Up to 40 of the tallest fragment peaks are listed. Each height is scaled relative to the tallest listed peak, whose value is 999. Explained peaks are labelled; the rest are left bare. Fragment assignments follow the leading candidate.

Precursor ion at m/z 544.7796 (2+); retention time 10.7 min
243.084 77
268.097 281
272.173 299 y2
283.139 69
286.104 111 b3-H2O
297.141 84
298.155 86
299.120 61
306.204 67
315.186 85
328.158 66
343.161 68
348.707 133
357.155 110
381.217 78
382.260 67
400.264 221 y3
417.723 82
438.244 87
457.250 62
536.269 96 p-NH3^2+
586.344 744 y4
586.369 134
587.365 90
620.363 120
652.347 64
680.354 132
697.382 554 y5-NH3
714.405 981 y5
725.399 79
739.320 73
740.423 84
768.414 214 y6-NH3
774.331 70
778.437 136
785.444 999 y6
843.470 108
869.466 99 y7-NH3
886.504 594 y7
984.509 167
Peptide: DSTAQWKPR - firm, 99%
Mods: none; Molecular formula: C47H73N15O15; Matched intensity: 64%; Bond coverage: 6 of 8; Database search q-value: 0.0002; Precursor neutral mass: 1087.545 Da

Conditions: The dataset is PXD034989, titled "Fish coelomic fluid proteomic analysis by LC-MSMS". Digestion: trypsin. Recorded on timsTOF Pro.